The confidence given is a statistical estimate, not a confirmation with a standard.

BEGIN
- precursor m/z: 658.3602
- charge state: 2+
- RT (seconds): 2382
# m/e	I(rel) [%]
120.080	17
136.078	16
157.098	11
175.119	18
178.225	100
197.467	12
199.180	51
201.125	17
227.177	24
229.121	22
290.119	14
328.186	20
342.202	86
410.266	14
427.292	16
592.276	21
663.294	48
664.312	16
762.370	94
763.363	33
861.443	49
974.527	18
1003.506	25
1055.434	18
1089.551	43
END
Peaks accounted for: {"y6": 663.294, "y7": 762.370, "y8": 861.443, "y9": 974.527, "y10": 1089.551, "b2": 227.177, "b3": 342.202, "a2": 199.180, "internal-LD-CO": 201.125, "internal-LD": 229.121, "internal-DLV": 328.186}
Putative peptide: LLDLVVADDQSK, fairly confident, 90%
Modifications: none | Elemental formula: C57H98N14O21 | Calculated monoisotopic mass: 1314.7031 Da | Mass error: +2.1 ppm | Matched intensity: 59% | Cleavages seen: 5 of 11 | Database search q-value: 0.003

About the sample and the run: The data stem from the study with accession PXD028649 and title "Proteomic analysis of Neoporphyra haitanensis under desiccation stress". The sample derives from Pyropia haitanensis. Sample details: material: thalli; treatment: hydrated (control). The digestion used trypsin. Measured on Orbitrap Fusion Lumos (HCD).